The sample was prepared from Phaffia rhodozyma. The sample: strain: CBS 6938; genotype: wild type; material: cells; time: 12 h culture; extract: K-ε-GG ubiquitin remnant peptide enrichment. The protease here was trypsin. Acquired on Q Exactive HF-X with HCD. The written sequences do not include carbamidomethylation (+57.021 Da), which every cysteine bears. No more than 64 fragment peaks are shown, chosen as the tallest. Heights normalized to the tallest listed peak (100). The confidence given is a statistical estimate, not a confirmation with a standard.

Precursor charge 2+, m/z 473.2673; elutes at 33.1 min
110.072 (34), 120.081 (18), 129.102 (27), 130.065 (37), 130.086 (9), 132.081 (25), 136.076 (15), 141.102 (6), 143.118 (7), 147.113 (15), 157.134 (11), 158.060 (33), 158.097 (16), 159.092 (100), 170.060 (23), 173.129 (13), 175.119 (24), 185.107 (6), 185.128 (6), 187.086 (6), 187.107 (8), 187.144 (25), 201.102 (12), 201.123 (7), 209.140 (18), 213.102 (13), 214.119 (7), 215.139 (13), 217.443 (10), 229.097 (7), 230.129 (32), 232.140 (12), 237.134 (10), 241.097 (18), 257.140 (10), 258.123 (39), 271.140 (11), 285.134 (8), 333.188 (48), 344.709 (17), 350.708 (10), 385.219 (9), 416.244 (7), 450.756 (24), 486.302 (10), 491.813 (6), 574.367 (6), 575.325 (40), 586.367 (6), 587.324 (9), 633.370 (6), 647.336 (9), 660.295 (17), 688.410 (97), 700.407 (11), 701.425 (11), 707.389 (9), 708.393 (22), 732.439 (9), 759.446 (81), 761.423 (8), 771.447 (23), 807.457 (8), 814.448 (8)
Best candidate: WALK(+114.04)TGR
Conf.: 0.99
Mods: a diglycine remnant of ubiquitin on K4; Elemental formula: C42H68N14O11; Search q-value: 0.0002; Protein match: Mevalonate kinase (MVK, A0A1C9U6B5); Residues: 305-311; Measured neutral mass: 944.520 Da; Residues whose order the peaks leave open: none
Fragment assignments: 157.134 int AL-CO, 159.092 imm(W), 175.119 y1, 185.128 int AL, 230.129 a2, 232.140 y2, 258.123 b2, 333.188 y3, 344.709 y5++, 575.325 y4, 688.410 y5, 759.446 y6